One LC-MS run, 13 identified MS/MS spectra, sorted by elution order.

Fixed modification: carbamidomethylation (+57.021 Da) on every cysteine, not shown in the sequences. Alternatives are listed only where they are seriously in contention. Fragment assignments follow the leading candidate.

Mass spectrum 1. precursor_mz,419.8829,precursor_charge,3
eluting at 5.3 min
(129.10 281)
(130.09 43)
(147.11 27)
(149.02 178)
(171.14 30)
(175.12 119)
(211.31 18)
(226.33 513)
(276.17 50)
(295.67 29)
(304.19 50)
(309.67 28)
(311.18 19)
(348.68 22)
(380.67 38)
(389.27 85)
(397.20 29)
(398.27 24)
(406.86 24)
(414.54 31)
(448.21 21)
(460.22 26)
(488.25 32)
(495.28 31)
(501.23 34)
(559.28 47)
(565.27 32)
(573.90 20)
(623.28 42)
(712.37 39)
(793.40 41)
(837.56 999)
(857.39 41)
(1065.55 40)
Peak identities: 175.12 y1 | 276.17 y2 | 623.28 y5 | 380.67 y6^2 | 857.39 y7 | 501.23 y9^2 | 565.27 y10^2 | 129.10 b2^2 | 488.25 y4-CH4SO | 559.28 y5-CH4SO | 348.68 y6-CH4SO^2 | 793.40 y7-CH4SO | 1065.55 y10-CH4SO | 309.67 b6-NH3^2
ID: KKGSPHAM(+15.99)ETR (0.99)

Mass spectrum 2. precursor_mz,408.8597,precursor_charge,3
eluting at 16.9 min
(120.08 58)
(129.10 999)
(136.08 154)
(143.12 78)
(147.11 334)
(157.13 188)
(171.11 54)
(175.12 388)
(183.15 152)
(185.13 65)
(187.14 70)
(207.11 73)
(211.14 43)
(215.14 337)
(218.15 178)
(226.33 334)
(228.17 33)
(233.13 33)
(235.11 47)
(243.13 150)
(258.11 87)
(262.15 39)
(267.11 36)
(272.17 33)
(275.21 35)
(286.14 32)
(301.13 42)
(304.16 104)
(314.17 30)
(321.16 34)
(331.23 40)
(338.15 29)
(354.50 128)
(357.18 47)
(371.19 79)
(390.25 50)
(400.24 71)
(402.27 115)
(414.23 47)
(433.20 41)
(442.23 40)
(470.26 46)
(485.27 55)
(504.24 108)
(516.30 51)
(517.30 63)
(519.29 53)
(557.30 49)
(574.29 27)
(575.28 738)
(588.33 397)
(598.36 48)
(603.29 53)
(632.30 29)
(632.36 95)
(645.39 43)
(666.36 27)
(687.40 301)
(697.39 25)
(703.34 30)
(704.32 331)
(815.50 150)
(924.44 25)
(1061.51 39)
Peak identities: 175.12 y1 | 262.15 y2 | 390.25 y3 | 519.29 y4 | 666.36 y5 | 924.44 y7 | 1061.51 y8 | 354.50 y8^3 | 301.13 b2 | 120.08 F immonium | 136.08 Y immonium
ID: YHEEFEKSR (0.90)
Likely also present: KVADALAK (2+), giving 147.11 y1 | 218.15 y2 | 228.17 b2 | 331.23 y3 | 402.27 y4 | 414.23 b4 | 485.27 b5 | 517.30 y5 | 588.33 y6 | 598.36 b6 | 687.40 y7

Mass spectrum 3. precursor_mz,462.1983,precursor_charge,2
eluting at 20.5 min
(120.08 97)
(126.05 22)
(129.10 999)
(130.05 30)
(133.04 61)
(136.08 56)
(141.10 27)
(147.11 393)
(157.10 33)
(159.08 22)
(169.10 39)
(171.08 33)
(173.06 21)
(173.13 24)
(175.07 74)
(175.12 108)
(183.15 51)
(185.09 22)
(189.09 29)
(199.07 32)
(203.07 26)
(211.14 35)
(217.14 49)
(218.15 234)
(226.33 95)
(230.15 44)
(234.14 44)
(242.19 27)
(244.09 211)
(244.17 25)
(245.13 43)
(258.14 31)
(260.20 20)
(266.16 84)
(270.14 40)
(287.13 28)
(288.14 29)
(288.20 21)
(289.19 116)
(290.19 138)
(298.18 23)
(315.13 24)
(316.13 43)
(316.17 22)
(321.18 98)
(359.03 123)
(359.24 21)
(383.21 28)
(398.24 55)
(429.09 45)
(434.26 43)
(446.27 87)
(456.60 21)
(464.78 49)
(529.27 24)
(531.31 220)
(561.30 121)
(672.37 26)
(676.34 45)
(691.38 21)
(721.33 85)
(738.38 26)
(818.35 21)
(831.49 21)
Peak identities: 175.12 y1 | 288.20 y2 | 359.24 y3 | 446.27 y4 | 561.30 y5 | 721.33 y6 | 203.07 b2 | 175.07 a2 | 133.04 C(cam) immonium
ID: DSCDSALR (0.90)
Likely also present: ESLKPATKPLSSK (3+), giving 147.11 y1 | 234.14 y2 | 321.18 y3 | 434.26 y4 | 531.31 y5 | 831.49 y8

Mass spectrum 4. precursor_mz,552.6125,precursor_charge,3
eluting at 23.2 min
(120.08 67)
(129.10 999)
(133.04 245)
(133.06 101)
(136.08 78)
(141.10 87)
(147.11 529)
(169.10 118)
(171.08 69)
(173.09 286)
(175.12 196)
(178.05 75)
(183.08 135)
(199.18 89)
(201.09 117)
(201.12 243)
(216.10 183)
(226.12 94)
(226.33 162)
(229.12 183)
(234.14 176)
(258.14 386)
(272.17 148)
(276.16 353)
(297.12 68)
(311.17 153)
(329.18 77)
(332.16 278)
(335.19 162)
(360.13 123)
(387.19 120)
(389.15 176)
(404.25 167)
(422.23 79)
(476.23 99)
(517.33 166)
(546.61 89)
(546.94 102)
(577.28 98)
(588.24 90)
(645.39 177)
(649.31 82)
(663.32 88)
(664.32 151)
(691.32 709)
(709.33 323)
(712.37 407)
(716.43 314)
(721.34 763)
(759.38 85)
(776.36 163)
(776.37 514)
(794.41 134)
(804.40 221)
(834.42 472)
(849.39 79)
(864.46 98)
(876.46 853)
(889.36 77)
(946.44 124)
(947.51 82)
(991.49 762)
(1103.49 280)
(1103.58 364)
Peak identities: 147.11 y1 | 276.16 y2 | 476.23 y4 | 577.28 y5 | 664.32 y6 | 721.34 y7 | 834.42 y8 | 947.51 y9 | 201.09 b2 | 709.33 b6 | 129.10 y1-H2O | 258.14 y2-H2O | 387.19 y3-H2O | 183.08 b2-H2O | 297.12 b3-H2O | 691.32 b6-H2O | 804.40 b7-H2O | 173.09 a2 | 546.61 parent-H2O^3 | 546.94 parent-NH3^3
ID: EANKEHLLGSTAEEK (0.99)
Likely also present: LDCAQLKEK (2+), giving 229.12 b2 | 389.15 b3 | 404.25 y3 | 517.33 y4 | 588.24 b5 | 645.39 y5 | 716.43 y6 | 876.46 y7 | 991.49 y8

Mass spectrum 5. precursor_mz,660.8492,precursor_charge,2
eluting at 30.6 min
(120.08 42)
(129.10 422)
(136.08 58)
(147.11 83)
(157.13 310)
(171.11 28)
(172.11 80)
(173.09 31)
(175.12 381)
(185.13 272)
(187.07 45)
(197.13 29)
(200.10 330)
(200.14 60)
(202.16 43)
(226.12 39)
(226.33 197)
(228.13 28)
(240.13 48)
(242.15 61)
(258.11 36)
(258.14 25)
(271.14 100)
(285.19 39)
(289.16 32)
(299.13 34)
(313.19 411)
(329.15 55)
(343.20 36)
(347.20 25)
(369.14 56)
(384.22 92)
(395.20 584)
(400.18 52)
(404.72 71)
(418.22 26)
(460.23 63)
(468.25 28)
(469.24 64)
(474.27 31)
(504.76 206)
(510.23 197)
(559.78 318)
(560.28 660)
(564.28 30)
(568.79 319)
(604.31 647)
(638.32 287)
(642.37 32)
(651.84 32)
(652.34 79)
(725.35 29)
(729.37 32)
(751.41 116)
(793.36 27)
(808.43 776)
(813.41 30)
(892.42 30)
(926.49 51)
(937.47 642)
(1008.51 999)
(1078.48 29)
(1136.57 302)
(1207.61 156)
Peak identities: 175.12 y1 | 395.20 y3 | 510.23 y4 | 638.32 y5 | 751.41 y6 | 808.43 y7 | 404.72 y7^2 | 937.47 y8 | 469.24 y8^2 | 1008.51 y9 | 504.76 y9^2 | 1136.57 y10 | 568.79 y10^2 | 1207.61 y11 | 604.31 y11^2 | 185.13 b2 | 313.19 b3 | 384.22 b4 | 926.49 b9 | 460.23 y8-H2O^2 | 559.78 y10-H2O^2 | 560.28 y10-NH3^2 | 157.13 a2 | 285.19 a3 | 651.84 parent-H2O^2 | 652.34 parent-NH3^2 | 171.11 int(GL) | 172.11 int(AQ-CO) | 187.07 int(EG) | 200.10 int(AQ) | 258.11 int(AEG) | 271.14 int(AQA) | 329.15 int(QAE) | 400.18 int(AQAE) | 136.08 Y immonium
ID: IAQAEGLKDGYR (0.99)

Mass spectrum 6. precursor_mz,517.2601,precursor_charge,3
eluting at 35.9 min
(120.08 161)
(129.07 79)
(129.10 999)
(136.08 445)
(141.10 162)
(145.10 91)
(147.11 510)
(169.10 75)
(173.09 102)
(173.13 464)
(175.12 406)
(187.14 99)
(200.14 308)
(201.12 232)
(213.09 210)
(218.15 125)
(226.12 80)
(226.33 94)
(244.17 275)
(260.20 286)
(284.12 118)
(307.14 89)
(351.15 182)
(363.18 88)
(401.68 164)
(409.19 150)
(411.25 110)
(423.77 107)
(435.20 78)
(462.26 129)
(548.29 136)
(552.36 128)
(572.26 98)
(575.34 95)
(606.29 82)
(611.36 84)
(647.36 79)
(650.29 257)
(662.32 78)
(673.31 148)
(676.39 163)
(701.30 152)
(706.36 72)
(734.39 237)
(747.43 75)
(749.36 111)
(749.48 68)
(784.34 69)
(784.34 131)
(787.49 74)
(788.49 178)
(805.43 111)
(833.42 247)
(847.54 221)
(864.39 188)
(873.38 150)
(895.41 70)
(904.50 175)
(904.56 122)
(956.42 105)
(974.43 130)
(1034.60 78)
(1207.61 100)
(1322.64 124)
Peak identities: 175.12 y1 | 435.20 y3 | 548.29 y4 | 647.36 y5 | 734.39 y6 | 1207.61 y11 | 1322.64 y12 | 200.14 a2
ID: NLDSSGNKSVLMER (0.90)
Likely also present: HRDYETATLSDIK (3+), giving 147.11 y1 | 260.20 y2 | 409.19 b3 | 462.26 y4 | 572.26 b4 | 575.34 y5 | 676.39 y6 | 701.30 b5 | 747.43 y7 | 873.38 b7 | 974.43 b8

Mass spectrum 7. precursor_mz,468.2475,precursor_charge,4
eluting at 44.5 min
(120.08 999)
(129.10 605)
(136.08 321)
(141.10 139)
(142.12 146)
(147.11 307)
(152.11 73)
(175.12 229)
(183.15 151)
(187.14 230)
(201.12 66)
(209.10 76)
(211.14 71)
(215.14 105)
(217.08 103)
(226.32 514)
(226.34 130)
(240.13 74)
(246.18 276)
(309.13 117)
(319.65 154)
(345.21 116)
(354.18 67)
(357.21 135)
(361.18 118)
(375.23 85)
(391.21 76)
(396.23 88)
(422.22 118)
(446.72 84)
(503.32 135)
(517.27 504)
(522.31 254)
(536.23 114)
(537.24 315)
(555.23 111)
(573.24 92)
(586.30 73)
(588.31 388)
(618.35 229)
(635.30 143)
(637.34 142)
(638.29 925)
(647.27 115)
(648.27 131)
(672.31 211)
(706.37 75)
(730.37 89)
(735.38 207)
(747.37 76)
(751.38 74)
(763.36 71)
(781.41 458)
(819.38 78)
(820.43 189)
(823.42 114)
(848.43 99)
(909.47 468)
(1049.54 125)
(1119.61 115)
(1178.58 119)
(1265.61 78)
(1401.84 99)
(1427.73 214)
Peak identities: 147.11 y1 | 246.18 y2 | 375.23 y3 | 503.32 y4 | 618.35 y5 | 781.41 y6 | 391.21 y6^2 | 909.47 y7 | 1119.61 y9 | 1427.73 y12 | 586.30 y15^3 | 215.14 b2 | 751.38 b7 | 848.43 b8 | 129.10 y1-H2O | 357.21 y3-H2O | 446.72 y7-NH3^2 | 187.14 a2 | 820.43 a8 | 309.13 int(HGN) | 422.22 int(IHGN) | 536.23 int(YDKE) | 136.08 Y immonium
ID: LTDIHGNPLQYDKEVK (0.99)

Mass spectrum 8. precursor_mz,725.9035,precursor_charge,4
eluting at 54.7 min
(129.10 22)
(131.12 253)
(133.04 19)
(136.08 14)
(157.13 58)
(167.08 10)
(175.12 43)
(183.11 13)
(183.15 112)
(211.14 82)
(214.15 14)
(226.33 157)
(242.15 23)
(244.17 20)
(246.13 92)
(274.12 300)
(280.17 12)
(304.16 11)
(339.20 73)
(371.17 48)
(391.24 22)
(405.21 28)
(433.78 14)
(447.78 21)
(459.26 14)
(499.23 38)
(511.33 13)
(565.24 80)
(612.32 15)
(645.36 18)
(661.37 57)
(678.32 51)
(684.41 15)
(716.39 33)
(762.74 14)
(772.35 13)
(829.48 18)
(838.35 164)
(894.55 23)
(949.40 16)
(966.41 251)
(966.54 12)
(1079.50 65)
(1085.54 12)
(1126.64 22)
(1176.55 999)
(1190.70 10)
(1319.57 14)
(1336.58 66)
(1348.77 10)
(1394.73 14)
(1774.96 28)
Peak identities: 244.17 y2 | 459.26 y4 | 645.36 y6 | 716.39 y7 | 829.48 y8 | 1126.64 y11 | 684.41 b6 | 391.24 b7^2 | 894.55 b8 | 447.78 b8^2 | 1190.70 b11 | 1348.77 b13 | 1774.96 b17 | 129.10 y1-H2O
ID: KRATVQPLPQATGPSNQPSLLASVSQPK (0.90)

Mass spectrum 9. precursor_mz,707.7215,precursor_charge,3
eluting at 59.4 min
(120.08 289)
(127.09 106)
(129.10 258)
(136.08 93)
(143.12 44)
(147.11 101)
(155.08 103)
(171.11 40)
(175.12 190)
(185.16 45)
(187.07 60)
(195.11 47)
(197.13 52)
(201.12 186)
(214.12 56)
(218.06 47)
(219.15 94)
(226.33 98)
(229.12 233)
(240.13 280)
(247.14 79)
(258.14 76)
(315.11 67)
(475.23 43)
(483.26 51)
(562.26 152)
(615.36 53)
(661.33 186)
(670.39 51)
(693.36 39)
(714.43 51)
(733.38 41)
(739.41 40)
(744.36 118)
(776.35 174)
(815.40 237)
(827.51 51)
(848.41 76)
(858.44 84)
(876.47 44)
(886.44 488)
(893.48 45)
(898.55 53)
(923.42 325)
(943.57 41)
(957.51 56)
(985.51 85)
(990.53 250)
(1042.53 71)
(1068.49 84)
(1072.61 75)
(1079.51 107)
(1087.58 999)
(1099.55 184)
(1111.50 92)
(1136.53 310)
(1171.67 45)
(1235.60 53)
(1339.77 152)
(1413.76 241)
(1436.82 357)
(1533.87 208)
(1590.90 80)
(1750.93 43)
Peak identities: 147.11 y1 | 943.57 y9 | 1072.61 y10 | 1171.67 y11 | 1339.77 y13 | 670.39 y13^2 | 1436.82 y14 | 1533.87 y15 | 1590.90 y16 | 1750.93 y17 | 258.14 b3 | 129.10 y1-H2O | 240.13 b3-H2O
ID: GTVLCGPPPAVENASLVGVRK (0.99)
Likely also present: RGTGGVDTAAVGGVFDVSNADR (3+), giving 175.12 y1 | 475.23 y4 | 562.26 y5 | 661.33 y6 | 744.36 b8 | 776.35 y7 | 815.40 b9 | 886.44 b10 | 923.42 y8 | 985.51 b11 | 1042.53 b12 | 1079.51 y10 | 1099.55 b13 | 1136.53 y11 | 1235.60 y12

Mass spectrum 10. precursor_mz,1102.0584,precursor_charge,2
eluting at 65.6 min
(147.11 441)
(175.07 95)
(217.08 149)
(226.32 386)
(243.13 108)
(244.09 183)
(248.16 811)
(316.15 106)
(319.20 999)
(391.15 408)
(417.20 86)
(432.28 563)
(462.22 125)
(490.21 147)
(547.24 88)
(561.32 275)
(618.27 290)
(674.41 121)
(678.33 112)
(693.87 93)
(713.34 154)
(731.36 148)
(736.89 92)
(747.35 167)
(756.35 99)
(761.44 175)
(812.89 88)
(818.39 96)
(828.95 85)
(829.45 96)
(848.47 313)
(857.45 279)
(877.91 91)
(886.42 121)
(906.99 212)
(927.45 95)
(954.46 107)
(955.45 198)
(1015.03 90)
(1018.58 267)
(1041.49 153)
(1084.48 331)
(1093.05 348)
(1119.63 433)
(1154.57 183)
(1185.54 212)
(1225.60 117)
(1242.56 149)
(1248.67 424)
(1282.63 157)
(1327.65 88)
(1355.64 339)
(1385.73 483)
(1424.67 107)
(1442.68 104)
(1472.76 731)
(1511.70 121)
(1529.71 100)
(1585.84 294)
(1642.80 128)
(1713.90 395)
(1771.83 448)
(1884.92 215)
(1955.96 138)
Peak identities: 147.11 y1 | 248.16 y2 | 319.20 y3 | 432.28 y4 | 561.32 y5 | 674.41 y6 | 761.44 y7 | 848.47 y8 | 1018.58 y10 | 1119.63 y11 | 1248.67 y12 | 1385.73 y13 | 1472.76 y14 | 736.89 y14^2 | 1585.84 y15 | 828.95 y16^2 | 1713.90 y17 | 857.45 y17^2 | 906.99 y18^2 | 1015.03 y20^2 | 175.07 b2 | 391.15 b4 | 490.21 b5 | 547.24 b6 | 618.27 b7 | 731.36 b8 | 818.39 b9 | 955.45 b10 | 1084.48 b11 | 1185.54 b12 | 1242.56 b13 | 1355.64 b14 | 678.33 b14^2 | 1442.68 b15 | 1529.71 b16 | 1642.80 b17 | 1771.83 b18 | 886.42 b18^2 | 1884.92 b19 | 1955.96 b20 | 244.09 b3-H2O | 713.34 b8-H2O | 1424.67 b15-H2O | 1511.70 b16-H2O | 756.35 b16-H2O^2 | 812.89 b17-H2O^2 | 462.22 a5 | 927.45 a10 | 1327.65 a14 | 1093.05 parent-H2O^2 | 217.08 int(SE) | 243.13 int(LE) | 316.15 int(SEV) | 417.20 int(SSLE) | 829.45 y16^2 isotope
ID: SSSEVGALSHETGLSSLEIATK (0.99)

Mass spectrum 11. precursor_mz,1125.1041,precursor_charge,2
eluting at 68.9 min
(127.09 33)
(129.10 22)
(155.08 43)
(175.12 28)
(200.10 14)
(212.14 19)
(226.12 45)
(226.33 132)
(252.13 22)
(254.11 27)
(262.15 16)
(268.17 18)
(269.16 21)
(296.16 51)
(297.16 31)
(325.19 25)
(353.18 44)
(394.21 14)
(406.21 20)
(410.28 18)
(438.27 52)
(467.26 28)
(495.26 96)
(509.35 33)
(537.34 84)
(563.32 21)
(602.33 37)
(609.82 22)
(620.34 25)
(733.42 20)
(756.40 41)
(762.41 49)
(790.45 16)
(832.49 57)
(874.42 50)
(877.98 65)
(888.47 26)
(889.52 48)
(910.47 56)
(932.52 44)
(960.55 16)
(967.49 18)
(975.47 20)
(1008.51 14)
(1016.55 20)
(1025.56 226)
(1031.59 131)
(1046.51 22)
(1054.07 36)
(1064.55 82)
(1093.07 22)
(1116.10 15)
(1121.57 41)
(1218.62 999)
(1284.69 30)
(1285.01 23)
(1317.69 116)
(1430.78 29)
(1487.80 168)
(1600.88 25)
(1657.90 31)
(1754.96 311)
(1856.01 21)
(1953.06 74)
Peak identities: 175.12 y1 | 262.15 y2 | 602.33 y6 | 756.40 y8 | 910.47 y10 | 967.49 y11 | 1064.55 y12 | 1121.57 y13 | 1218.62 y14 | 609.82 y14^2 | 1317.69 y15 | 1430.78 y16 | 1487.80 y17 | 1600.88 y18 | 1657.90 y19 | 1754.96 y20 | 877.98 y20^2 | 1856.01 y21 | 1953.06 y22 | 1025.56 y23^2 | 1054.07 y24^2 | 200.10 b3 | 297.16 b4 | 394.21 b5 | 495.26 b6 | 762.41 b9 | 932.52 b11 | 1031.59 b12 | 1016.55 y23-H2O^2 | 269.16 a4 | 467.26 a6 | 1116.10 parent-H2O^2 | 127.09 int(GP-CO) | 155.08 int(GP) | 226.12 int(AGP) | 252.13 int(GPP) | 268.17 int(PGL) | 296.16 int(PPT) | 325.19 int(PGLG) | 353.18 int(GPPT) | 406.21 int(PGPGP) | 438.27 int(PGLGL) | 537.34 int(PGLGLV) | 563.32 int(PPTPGL)
ID: AAGPPTPGLGLVPGPGPGPGPGSVSR (0.99)

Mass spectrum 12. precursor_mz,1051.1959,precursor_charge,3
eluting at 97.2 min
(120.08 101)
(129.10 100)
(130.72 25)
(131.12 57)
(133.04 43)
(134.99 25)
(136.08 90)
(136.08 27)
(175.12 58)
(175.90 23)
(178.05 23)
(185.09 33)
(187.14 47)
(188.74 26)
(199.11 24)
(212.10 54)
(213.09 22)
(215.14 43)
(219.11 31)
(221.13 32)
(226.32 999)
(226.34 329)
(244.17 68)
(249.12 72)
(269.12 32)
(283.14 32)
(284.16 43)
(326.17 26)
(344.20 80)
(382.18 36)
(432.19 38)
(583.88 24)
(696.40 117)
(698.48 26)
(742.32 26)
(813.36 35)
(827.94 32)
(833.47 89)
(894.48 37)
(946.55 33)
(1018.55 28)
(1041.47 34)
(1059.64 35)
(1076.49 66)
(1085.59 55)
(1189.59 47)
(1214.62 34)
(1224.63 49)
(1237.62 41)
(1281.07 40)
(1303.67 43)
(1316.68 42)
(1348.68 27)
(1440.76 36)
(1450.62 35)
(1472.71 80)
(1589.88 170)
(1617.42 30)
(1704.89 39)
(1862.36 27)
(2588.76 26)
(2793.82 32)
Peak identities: 244.17 y2 | 696.40 y6 | 833.47 y7 | 946.55 y8 | 1059.64 y9 | 1589.88 y14 | 1704.89 y15 | 1018.55 y18^2 | 249.12 b2 | 129.10 y1-H2O | 344.20 b3-H2O | 221.13 a2 | 269.12 int(PNG) | 326.17 int(IDP) | 382.18 int(YFA) | 432.19 int(PNGY) | 742.32 int(PNGYYF) | 120.08 F immonium | 133.04 C(cam) immonium | 136.08 Y immonium
ID: FTLCPNGYYFAIDPNGYVLLHPNLQPK (0.90)

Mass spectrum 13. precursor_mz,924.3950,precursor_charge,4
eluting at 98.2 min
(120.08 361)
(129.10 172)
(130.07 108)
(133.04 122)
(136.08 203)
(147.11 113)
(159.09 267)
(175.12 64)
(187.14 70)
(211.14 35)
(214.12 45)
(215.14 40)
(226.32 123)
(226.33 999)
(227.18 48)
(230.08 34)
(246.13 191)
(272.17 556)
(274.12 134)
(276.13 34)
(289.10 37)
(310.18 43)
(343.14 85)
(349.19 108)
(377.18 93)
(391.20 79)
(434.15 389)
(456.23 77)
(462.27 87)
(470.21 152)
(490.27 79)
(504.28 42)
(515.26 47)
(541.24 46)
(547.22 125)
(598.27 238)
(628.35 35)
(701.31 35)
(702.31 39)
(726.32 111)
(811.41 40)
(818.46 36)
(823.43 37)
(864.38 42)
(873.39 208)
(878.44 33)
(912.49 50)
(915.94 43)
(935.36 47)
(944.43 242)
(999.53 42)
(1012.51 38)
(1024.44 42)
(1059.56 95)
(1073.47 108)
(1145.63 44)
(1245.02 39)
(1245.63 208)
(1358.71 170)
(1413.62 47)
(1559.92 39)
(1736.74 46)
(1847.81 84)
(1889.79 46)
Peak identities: 147.11 y1 | 310.18 y2 | 470.21 y3 | 541.24 y4 | 598.27 y5 | 726.32 y6 | 873.39 y7 | 944.43 y8 | 1073.47 y9 | 1413.62 y12 | 1245.02 y21^2 | 274.12 b2 | 434.15 b3 | 701.31 b6 | 864.38 b7 | 129.10 y1-H2O | 133.04 a1 | 246.13 a2 | 211.14 int(LP) | 230.08 int(GGD) | 276.13 int(FQ) | 289.10 int(GAC) | 547.22 int(PGYGGD) | 120.08 F immonium | 136.08 Y immonium | 159.09 W immonium
ID: CLCLPGYGGDLCDVGLHFCSPGWEAFQGACYK (0.90)
Likely also present: VGGYILGEFGNLIAGDPR (2+), giving 175.12 y1 | 214.12 b3 | 272.17 y2 | 377.18 b4 | 490.27 b5 | 515.26 y5 | 628.35 y6 | 912.49 y9 | 1059.56 y10 | 1358.71 y13

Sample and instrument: The sample comes from Rattus norvegicus. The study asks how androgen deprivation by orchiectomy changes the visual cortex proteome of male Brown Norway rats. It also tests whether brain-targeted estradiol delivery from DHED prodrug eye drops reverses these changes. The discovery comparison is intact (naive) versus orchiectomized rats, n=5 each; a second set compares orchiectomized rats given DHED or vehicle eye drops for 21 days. Visual cortex homogenized in 8 M urea, reduced, alkylated, trypsin digested, C18 cleanup; nanoLC on PepMap Neo C18 with Orbitrap Exploris 480, positive mode, DDA (90 min gradient) and DIA (60 min, variable 8 m/z windows). Sample details: strain: Brown Norway; material: visual cortex; treatment: orchiectomy. Protease for the digest: trypsin. Instrument of acquisition: Orbitrap Exploris 480.